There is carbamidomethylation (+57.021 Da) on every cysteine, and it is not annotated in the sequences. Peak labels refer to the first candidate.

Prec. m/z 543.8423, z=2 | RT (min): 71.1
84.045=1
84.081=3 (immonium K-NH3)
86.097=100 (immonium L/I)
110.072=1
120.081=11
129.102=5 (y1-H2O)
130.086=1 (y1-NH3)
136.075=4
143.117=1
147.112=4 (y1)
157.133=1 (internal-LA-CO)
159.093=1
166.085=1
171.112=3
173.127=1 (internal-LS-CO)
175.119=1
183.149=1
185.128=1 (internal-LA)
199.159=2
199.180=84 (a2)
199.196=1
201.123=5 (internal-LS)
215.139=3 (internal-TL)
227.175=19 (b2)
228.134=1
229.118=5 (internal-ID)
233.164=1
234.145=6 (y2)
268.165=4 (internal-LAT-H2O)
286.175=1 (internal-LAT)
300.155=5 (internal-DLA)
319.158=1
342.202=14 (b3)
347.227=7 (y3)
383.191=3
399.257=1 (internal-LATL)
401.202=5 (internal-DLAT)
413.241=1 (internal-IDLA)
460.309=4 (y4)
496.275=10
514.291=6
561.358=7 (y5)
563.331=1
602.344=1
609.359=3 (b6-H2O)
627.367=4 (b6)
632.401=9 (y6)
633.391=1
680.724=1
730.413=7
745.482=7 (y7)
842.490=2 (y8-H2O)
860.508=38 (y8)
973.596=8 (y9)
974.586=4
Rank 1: IIDLATLLSK, 99%
Formula: C50H91N11O15
Calculated mass: 1085.6696 Da
Error: +0.4 ppm
Share of listed intensity explained: 84%
Cleavages seen: 9 of 9
Protein match: Leucine-rich PPR motif-containing protein, mitochondrial (PSYICH_LOCUS14667, A0A9P0D483)
Position in protein: 701-710

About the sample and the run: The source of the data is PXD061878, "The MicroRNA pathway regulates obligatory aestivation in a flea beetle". Organism(s): Psylliodes chrysocephalus. The digesting enzyme was trypsin. Acquisition: HCD on Q Exactive.